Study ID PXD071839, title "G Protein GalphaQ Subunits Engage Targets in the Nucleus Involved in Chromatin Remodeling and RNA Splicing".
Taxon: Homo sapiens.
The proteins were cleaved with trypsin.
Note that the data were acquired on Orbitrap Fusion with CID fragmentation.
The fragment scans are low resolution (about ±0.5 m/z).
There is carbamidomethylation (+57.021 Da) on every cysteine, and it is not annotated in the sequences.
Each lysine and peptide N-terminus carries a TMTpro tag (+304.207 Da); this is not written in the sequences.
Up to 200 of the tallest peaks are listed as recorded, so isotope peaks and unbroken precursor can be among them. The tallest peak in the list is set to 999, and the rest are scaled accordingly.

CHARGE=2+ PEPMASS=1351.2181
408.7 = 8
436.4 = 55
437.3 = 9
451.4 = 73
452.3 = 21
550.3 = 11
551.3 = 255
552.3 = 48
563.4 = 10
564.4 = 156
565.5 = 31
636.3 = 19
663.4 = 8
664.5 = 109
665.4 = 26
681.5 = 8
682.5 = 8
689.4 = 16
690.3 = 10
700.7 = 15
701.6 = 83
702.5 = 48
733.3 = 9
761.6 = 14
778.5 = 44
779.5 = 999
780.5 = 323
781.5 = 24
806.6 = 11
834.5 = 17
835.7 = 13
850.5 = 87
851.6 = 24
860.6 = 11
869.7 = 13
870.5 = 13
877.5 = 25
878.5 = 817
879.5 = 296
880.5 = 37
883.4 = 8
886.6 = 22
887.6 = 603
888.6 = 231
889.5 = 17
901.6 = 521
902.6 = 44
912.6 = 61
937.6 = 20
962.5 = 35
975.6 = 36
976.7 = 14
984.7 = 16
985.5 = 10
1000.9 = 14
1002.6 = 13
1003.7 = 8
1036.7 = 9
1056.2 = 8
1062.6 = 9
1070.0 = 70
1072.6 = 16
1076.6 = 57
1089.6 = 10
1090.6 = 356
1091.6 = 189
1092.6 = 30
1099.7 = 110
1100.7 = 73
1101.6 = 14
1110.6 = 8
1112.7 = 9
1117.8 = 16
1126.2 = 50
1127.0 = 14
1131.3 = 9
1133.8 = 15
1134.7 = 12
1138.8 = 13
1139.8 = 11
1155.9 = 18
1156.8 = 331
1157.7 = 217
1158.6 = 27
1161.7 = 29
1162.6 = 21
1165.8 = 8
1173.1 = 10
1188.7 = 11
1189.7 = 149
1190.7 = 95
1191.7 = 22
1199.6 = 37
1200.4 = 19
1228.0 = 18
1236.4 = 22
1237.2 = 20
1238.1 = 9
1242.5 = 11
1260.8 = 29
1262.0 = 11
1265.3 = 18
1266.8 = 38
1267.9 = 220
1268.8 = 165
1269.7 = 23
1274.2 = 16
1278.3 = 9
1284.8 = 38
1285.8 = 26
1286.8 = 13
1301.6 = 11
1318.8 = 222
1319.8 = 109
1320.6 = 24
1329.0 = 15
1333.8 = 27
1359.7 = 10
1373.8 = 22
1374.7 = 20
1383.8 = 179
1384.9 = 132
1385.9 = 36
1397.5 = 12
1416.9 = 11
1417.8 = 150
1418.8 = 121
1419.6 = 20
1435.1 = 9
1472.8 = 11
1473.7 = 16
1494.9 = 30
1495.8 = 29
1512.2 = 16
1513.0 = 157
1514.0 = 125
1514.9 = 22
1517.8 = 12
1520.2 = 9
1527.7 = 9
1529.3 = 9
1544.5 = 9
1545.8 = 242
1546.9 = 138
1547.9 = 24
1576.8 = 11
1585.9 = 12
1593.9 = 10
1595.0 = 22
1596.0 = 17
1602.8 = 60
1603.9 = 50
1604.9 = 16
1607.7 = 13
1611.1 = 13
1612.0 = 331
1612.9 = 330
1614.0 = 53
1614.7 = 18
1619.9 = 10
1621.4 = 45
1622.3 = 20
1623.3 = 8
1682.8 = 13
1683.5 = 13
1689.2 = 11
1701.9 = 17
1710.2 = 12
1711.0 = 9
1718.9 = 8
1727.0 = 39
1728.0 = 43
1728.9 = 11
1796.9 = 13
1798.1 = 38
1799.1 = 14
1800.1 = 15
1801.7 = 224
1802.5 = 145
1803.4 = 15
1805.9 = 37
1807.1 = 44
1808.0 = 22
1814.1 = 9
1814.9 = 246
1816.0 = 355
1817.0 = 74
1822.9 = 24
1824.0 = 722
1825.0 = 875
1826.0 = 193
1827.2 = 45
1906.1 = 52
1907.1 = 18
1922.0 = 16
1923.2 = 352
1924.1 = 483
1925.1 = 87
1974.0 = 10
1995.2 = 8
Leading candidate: MDIDVPDVEVQGPDWHLK
Confidence: 99%
Close rivals: none found
Molecular formula: C109[13C]14H191N25[15N]4O36S; Theoretical neutral mass: 2700.4078 Da; Precursor mass error: +5.1 ppm; Matched intensity: 75%; Bonds covered: 16 of 17; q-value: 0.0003; Protein: Neuroblast differentiation-associated protein AHNAK (AHNAK, Q09666); Protein positions: 859-876; Measured neutral mass: 2700.422 Da
Fragment ions: 436.4 -> b1, 437.3 -> b1 iso1, 451.4 -> y1, 452.3 -> y1 iso1, 551.3 -> b2, 552.3 -> b2 iso1, 564.4 -> y2, 565.5 -> y2 iso1, 664.5 -> b3, 665.4 -> b3 iso1, 701.6 -> y3, 702.5 -> y3 iso1, 779.5 -> b4, 780.5 -> b4 iso1, 850.5 -> a5, 878.5 -> b5, 879.5 -> b5 iso1, 887.6 -> y4, 888.6 -> y4 iso1, 912.6 -> y13++, 975.6 -> b6, 976.7 -> b6 iso1, 1090.6 -> b7, 1091.6 -> b7 iso1, 1099.7 -> y6, 1100.7 -> y6 iso1, 1156.8 -> y7, 1157.7 -> y7 iso1, 1161.7 -> a8, 1189.7 -> b8, 1190.7 -> b8 iso1, 1266.8 -> y8-H2O, 1267.9 -> y8-NH3, 1268.8 -> y8-NH3 iso1, 1284.8 -> y8, 1285.8 -> y8 iso1, 1318.8 -> b9, 1319.8 -> b9 iso1, 1383.8 -> y9, 1384.9 -> y9 iso1, 1417.8 -> b10, 1418.8 -> b10 iso1, 1494.9 -> y10-H2O, 1513.0 -> y10, 1514.0 -> y10 iso1, 1545.8 -> b11, 1546.9 -> b11 iso1, 1595.0 -> y11-NH3, 1596.0 -> y11-NH3 iso1, 1602.8 -> b12, 1603.9 -> b12 iso1, 1612.0 -> y11, 1612.9 -> y11 iso1, 1727.0 -> y12, 1728.0 -> y12 iso1, 1814.9 -> b14, 1824.0 -> y13, 1825.0 -> y13 iso1, 1906.1 -> y14-NH3, 1907.1 -> y14-NH3 iso1, 1923.2 -> y14, 1924.1 -> y14 iso1